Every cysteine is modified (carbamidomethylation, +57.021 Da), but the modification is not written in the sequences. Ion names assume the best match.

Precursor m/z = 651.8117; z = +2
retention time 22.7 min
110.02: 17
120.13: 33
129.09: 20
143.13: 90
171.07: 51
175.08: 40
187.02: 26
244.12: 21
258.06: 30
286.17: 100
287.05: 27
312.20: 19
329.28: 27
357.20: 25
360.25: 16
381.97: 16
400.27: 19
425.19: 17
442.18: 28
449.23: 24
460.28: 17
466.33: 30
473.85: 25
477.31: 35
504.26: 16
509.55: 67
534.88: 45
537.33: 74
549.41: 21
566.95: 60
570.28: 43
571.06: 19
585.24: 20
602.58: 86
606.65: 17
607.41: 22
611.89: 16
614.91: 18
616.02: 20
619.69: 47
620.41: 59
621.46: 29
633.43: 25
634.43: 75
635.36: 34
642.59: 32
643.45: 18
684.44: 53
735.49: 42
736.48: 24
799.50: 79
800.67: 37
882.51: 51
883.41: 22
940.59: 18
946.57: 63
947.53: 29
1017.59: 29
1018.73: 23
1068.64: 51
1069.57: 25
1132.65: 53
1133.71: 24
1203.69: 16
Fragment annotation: Imm-F (120.13) | a2 (143.13) | b3 (286.17) | a4 (329.28) | b4 (357.20) | y6 2+ (400.27) | y3 (466.33) | y7 2+ (473.85) | b5 (504.26) | y8 2+ (509.55) | y9 2+ (566.95) | y10 2+ (602.58) | precursor-H2O 2+ (642.59) | y5 (684.44) | y6 (799.50) | y6 isotope (800.67) | y7 (946.57) | y7 isotope (947.53) | y8 (1017.59) | y8 isotope (1018.73) | y9 (1132.65) | y9 isotope (1133.71) | y10 (1203.69)
Hits:
  VADAFDAM[Oxidation]YRK (confidence 99%)
Mods: oxidation on M8 | Molecular formula: C57H87N15O18S | Calculated mass: 1301.6074 Da | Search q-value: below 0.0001 | Protein: ATP synthase F1, delta subunit protein (TGME49_284540, A0A125YKG0) | Protein's organism: Toxoplasma gondii | Observed mass: 1301.609 Da

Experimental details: Species: Toxoplasma gondii. The peptides result from digestion with trypsin. Instrument for these spectra: Orbitrap Eclipse. Fragments were measured at unit resolution, so match them within 0.5 m/z.